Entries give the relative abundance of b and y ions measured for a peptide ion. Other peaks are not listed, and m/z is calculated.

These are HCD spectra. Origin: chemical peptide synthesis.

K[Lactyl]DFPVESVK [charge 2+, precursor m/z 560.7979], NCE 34
147.113: 24.2 [y1]
246.181: 6.9 [y2]
316.150: 74.3 [b2]
329.692: 7.8 [y6²⁺]
333.213: 26.9 [y3]
403.226: 2.1 [y7²⁺]
462.256: 24.8 [y4]
463.219: 45.9 [b3]
560.271: 6.6 [b4]
561.324: 55.3 [y5]
658.377: 100.0 [y6]
788.383: 1.2 [b6]
805.445: 78.0 [y7]
875.415: 4.6 [b7]
920.472: 46.7 [y8]

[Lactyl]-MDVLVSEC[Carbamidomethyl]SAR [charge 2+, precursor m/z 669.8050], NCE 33
175.119: 42.2 [y1]
246.156: 5.0 [y2]
333.188: 4.7 [y3]
418.164: 100.0 [b3]
531.248: 25.5 [b4]
630.317: 3.7 [b5]
808.362: 3.8 [y7]
921.446: 4.1 [y8]

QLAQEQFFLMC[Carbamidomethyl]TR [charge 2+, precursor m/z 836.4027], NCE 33
175.119: 54.8 [y1]
242.150: 14.8 [b2]
1102.517: 100.0 [y8]
1231.560: 90.0 [y9]
1359.618: 75.0 [y10]
1396.639: 7.6 [b11]

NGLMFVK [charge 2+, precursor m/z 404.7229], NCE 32
147.113: 58.3 [y1]
172.072: 24.0 [b2]
246.181: 28.9 [y2]
262.649: 6.6 [y4²⁺]
285.156: 15.5 [b3]
393.250: 44.1 [y3]
416.196: 2.2 [b4]
524.290: 100.0 [y4]
563.265: 1.5 [b5]
637.374: 15.9 [y5]
662.333: 1.0 [b6]
694.396: 33.9 [y6]